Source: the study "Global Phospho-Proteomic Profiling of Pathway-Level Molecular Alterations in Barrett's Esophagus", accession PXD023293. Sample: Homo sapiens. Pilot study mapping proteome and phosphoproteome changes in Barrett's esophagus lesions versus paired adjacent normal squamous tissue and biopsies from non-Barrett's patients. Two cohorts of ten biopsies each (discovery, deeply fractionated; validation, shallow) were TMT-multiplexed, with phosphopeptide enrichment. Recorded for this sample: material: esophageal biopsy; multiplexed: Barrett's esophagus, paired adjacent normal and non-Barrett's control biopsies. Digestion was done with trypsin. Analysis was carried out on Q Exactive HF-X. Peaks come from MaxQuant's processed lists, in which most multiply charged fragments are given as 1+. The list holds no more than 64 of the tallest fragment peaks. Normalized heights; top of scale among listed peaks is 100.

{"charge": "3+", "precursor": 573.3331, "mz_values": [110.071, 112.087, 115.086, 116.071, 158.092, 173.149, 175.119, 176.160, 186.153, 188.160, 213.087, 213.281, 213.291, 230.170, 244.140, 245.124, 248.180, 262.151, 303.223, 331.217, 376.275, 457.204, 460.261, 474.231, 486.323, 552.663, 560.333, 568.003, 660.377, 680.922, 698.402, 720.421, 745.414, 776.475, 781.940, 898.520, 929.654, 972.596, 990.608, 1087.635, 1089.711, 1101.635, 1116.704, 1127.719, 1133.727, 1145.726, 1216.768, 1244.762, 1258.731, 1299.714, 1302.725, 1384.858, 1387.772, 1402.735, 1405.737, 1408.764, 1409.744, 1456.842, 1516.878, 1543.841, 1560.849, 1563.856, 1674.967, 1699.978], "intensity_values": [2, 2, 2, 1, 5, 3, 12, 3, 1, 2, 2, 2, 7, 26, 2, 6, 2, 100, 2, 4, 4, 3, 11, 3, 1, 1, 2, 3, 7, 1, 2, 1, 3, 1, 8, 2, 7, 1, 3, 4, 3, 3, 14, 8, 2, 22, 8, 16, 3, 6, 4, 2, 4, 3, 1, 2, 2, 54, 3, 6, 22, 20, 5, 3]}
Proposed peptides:
1. [TMT6plex]-TEVTVK[TMT6plex]QPDSR (99%)
Modifications: a TMT 6/10/11-plex tag on the N-terminus and a TMT 6/10/11-plex tag on K6
Molecular formula: C68[13C]8H130N18[15N]2O24
Share of listed intensity explained: 61%
Bonds covered: 7 of 10
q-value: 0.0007
Source protein: Immunoglobulin superfamily member 3 (IGSF3, O75054)
Measured neutral mass: 1716.977 Da
Order taken from the database: V3-T4, V5-K6, P8-D9
Annotation: 112.087 is imm R-NH3, 158.092 is y1-NH3, 175.119 is y1, 213.087 is internal PD, 230.170 is intact tag, 244.140 is y2-H2O, 245.124 is y2-NH3, 262.151 is y2, 303.223 is a1, 331.217 is b1, 457.204 is y4-NH3, 460.261 is b2, 474.231 is y4, 486.323 is internal K[TMT6plex]Q, 660.377 is b4, 698.402 is internal K[TMT6plex]QPD, 1116.704 is b6, 1216.768 is a7, 1244.762 is b7, 1258.731 is y9, 1387.772 is y10, 1456.842 is b9